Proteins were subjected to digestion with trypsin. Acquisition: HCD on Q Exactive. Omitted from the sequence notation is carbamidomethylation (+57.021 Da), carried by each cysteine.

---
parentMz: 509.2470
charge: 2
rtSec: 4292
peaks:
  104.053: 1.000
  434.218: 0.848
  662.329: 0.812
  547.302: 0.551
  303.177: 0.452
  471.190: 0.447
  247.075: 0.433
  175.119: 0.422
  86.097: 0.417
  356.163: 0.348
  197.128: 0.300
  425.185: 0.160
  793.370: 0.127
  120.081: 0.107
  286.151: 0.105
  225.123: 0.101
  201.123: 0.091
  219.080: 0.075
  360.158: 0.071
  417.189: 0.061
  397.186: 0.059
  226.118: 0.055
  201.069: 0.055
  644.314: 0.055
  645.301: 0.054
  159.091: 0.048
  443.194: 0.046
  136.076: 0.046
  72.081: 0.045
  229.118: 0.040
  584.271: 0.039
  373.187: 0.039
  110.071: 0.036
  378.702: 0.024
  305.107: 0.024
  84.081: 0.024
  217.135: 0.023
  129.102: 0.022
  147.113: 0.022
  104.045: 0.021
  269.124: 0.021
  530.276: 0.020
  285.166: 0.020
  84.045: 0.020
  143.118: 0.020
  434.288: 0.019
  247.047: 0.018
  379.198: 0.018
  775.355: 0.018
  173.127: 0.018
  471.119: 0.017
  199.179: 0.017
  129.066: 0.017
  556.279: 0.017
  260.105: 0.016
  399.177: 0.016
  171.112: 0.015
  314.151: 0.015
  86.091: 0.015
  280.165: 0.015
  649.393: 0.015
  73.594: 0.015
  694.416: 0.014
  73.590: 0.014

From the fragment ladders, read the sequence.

The uncharged mass of the precursor at m/z 509.2470 (2+) is 1016.479 Da.

Reading from the C-terminal end, the y series starts at water plus a proton (19.018):
y1 175.119: +156.101 = R
y2 303.177: +128.058 = Q
y3 434.218: +131.041 = M
y4 547.302: +113.084 = L/I
y5 662.329: +115.027 = D
y6 793.370: +131.041 = M
Subtract the last y ion from the whole peptide (MH+): 224.12 = an unread stretch

b ladder, read from the N-terminal end, beginning with a proton (1.007):
b? 225.123: +224.116 = an unread stretch
b? 356.163: +131.040 = M
b? 471.190: +115.027 = D
b? 584.271: +113.081 = L/I
Final b -> MH+ less water: 415.21 = an unread stretch

From these steps alone: [224.116 Da]MDLMQR. Read L as L or I.

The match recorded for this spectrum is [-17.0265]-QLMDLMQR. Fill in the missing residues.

- [-17.0265]-QL: calculated 224.116, observed 224.116
The whole peptide comes to 1016.478 Da, against 1016.479 measured.

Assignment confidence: firm, 99%
Fragment annotation:
y1	175.119
y2	303.177
y3	434.218
y4	547.302
y5	662.329
y6	793.370
y6 2+	397.186
b2	225.123
b3	356.163
b4	471.190
b5	584.271
y2-H2O	285.166
y2-NH3	286.151
y3-NH3	417.189
y4-NH3	530.276
y5-H2O	644.314
y5-NH3	645.301
y6-H2O	775.355
a1	84.045
a2	197.128
a4	443.194
a5	556.279
int. DL-CO	201.123
int. MD-CO	219.080
int. DL	229.118
int. MD	247.075
int. MQ	260.105
int. LMD	360.158
int. LMQ	373.187
imm L/I	86.097
imm M	104.053